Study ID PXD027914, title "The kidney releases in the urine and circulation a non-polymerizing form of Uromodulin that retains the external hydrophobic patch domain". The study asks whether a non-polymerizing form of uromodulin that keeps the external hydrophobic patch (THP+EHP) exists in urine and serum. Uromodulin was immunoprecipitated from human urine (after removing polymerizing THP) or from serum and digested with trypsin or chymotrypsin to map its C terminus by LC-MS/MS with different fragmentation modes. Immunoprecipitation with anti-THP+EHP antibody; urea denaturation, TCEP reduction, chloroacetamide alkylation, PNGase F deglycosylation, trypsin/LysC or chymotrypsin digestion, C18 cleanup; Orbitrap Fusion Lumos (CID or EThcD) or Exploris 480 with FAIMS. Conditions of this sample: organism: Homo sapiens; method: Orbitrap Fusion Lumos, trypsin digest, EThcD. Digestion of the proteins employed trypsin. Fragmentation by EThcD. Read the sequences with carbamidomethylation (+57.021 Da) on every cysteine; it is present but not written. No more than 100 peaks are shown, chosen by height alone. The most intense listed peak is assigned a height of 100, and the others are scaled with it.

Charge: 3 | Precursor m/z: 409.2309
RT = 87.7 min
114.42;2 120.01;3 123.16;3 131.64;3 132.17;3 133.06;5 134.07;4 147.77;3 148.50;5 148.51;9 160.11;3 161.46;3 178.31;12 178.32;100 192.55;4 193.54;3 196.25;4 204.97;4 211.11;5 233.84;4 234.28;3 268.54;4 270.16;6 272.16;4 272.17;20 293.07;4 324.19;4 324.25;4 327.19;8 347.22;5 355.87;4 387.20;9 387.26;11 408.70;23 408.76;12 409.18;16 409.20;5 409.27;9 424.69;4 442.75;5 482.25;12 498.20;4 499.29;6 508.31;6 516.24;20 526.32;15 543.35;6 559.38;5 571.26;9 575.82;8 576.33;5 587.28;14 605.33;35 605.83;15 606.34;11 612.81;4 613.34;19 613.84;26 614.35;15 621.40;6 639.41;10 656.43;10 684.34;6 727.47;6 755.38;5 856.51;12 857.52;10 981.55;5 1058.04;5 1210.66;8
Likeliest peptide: EVLLALAEDPR
How sure: 0.99
Error: -0.4 ppm; Explained intensity: 38%; Cleavages seen: 8 of 10; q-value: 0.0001; Residues whose order the peaks leave open: E1-V2, P10-R11
Assignments:
211.11	b2-H2O
272.17	y2
324.19	b3-H2O
387.20	y3
442.75	y8²⁺
499.29	y9²⁺
508.31	b5-H2O
516.24	y4
526.32	b5
543.35	c5
571.26	z5
587.28	y5
613.34	prec²⁺
613.84	prec²⁺+i
614.35	prec²⁺+2i
621.40	b6-H2O
639.41	b6
656.43	c6
684.34	z6
727.47	c7
755.38	z7
856.51	c8
857.52	c8+i
981.55	z9